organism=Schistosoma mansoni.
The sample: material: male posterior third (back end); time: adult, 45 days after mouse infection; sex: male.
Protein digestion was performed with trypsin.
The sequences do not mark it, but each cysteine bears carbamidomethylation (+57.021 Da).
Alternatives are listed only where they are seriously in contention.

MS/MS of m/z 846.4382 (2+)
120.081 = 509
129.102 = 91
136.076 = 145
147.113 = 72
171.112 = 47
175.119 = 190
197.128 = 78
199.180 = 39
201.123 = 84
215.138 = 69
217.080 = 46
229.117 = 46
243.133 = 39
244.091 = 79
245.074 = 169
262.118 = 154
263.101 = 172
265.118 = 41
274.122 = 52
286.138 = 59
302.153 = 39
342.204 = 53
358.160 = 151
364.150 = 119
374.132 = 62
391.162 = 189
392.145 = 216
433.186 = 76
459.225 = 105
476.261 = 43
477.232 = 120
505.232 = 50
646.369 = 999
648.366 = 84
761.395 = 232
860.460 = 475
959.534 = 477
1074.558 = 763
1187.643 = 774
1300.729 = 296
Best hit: FN[+0.9840]EILDVVDGIMVAR [highly likely]
Modifications: deamidation on N2; Molecular formula: C75H122N18O24S; Calculated monoisotopic mass: 1690.8600 Da; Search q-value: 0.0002; Precursor neutral mass: 1690.862 Da; Residues whose order the peaks leave open: F1-N2, G10-I11, M12-A14
Peak annotations: 175.119 (y_1) | 476.261 (y_4) | 646.369 (y_6) | 761.395 (y_7) | 860.460 (y_8) | 959.534 (y_9) | 1074.558 (y_10) | 1187.643 (y_11) | 1300.729 (y_12) | 263.101 (b_2) | 392.145 (b_3) | 505.232 (b_4) | 374.132 (b_3-H2O) | 364.150 (a_3) | 477.232 (a_4) | 171.112 (int. GI) | 201.123 (int. LD-CO) | 215.138 (int. EI-CO) | 229.117 (int. LD) | 243.133 (int. EI) | 286.138 (int. DGI) | 302.153 (int. GIM) | 342.204 (int. ILD) | 358.160 (int. N[+0.9840]EI) | 120.081 (imm. F)